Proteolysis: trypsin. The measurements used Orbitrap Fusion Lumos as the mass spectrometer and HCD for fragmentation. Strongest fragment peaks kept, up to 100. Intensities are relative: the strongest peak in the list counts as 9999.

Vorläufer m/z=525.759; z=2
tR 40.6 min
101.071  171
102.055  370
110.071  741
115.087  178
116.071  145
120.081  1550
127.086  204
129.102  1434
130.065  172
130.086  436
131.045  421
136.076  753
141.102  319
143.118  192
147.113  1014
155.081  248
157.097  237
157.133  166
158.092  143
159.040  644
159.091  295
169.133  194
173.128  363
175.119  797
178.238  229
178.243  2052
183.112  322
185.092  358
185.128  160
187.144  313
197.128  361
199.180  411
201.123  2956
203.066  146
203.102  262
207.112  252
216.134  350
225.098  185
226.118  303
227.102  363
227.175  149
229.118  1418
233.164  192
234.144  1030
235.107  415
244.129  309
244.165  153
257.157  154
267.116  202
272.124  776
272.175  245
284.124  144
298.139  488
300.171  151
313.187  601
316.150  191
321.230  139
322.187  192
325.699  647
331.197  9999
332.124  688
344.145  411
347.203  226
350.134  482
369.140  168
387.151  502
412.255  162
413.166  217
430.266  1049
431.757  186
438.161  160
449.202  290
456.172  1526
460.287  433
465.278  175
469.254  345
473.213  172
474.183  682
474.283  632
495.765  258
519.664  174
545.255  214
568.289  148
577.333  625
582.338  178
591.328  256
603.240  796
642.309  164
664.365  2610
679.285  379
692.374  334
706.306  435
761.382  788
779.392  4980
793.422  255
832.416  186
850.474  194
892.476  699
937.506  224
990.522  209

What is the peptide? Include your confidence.
  (carb)-DIDSFVPSK, highly likely

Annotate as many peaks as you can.
120.081 is immonium F; 129.102 is y1-18; 130.086 is y1-17; 131.045 is a1; 147.113 is y1; 157.097 is internal PS-28; 159.040 is b1; 169.133 is internal VP-28; 185.092 is internal PS; 197.128 is internal VP; 201.123 is internal ID-28; 203.066 is internal DS; 207.112 is internal SF-28; 216.134 is y2-18; 229.118 is internal ID; 234.144 is y2; 235.107 is internal SF; 244.129 is a2; 272.124 is b2; 298.139 is internal IDS-18; 313.187 is y3-18; 316.150 is internal IDS; 331.197 is y3; 332.124 is internal DSF-18; 350.134 is internal DSF; 369.140 is b3-18; 387.151 is b3; 412.255 is y4-18; 430.266 is y4; 449.202 is internal DSFV; 456.172 is b4-18; 474.183 is b4; 577.333 is y5; 603.240 is b5-18; 664.365 is y6; 761.382 is y7-18; 779.392 is y7; 892.476 is y8

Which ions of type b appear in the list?
b1, b2, b3 and b4.

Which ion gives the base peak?
You are looking at y3 at m/z 331.197, which corresponds to the last 3 residues (PSK), charge 1+.

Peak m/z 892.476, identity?
m/z 892.476 is identified as y8, representing the last 8 residues (IDSFVPSK), charge 1+.

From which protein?
Dihydrolipoyllysine-residue acetyltransferase component of pyruvate dehydrogenase complex, mitochondrial (DLAT, P10515), residues 388 to 396.